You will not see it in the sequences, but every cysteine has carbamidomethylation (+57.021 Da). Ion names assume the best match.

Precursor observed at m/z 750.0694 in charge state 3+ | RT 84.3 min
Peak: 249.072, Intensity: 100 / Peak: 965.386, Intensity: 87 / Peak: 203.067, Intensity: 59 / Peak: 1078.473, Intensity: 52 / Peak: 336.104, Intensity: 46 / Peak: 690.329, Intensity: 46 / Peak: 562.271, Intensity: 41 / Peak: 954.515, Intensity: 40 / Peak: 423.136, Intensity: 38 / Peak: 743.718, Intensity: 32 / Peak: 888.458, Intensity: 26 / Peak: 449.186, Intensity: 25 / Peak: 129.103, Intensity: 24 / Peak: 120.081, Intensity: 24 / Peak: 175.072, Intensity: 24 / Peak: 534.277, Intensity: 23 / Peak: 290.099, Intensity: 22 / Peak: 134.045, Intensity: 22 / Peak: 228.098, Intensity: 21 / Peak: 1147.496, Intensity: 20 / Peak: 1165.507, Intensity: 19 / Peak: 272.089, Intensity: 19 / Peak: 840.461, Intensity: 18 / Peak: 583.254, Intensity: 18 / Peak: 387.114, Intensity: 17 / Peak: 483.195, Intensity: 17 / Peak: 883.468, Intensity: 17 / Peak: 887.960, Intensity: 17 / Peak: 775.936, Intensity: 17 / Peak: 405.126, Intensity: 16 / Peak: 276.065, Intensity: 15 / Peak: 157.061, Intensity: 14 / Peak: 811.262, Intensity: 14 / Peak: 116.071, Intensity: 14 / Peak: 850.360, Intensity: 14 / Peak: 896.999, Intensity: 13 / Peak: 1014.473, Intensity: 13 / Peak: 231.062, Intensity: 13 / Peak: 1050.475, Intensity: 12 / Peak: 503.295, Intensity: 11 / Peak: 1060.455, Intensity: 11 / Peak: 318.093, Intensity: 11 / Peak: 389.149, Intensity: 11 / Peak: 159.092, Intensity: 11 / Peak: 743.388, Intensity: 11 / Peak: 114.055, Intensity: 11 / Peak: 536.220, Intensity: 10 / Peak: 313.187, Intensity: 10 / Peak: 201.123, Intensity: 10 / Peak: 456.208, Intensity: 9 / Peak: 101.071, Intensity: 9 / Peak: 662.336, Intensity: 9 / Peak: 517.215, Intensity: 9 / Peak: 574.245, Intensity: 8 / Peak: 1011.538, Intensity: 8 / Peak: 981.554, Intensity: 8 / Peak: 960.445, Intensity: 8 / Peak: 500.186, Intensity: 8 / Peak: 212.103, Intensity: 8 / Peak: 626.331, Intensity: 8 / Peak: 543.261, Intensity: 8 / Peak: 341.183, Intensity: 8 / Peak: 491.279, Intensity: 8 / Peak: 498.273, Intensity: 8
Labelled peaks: 883.468 is y(8), 1011.538 is y(9), 775.936 is y(14) 2+, 840.461 is y(15) 2+, 896.999 is y(16) 2+, 954.515 is y(17) 2+, 114.055 is b(1), 228.098 is b(2), 341.183 is b(3), 456.208 is b(4), 129.103 is y(1)-H2O, 313.187 is a(3), 101.071 is immonium Q
Peptide: [Acetyl]-ANIDIEGILKQQPDDGRVPK [90%]
Modifications: acetylation on the N-terminus | Elemental formula: C97H162N28O33 | Precursor error: +0.2 ppm | Bond coverage: 8 of 19 | Measured neutral mass: 2247.186 Da
Apparently also in the isolation window: FGPM[Oxidation]IQCDLSSDD, 2+, precursor 750.80. Ions: 134.045 is y(1), 249.072 is y(2), 336.104 is y(3), 423.136 is y(4), 449.186 is b(4), 536.220 is y(5), 562.271 is b(5), 690.329 is b(6), 850.360 is b(7), 965.386 is b(8), 1078.473 is b(9), 1165.507 is b(10)

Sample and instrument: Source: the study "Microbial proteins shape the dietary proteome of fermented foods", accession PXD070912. Recorded for this sample: material: tempeh; extract: SDS lysate, S-Trap tryptic peptides. Cleavage enzyme: trypsin. Which instrument and fragmentation? Orbitrap Exploris 480 and HCD.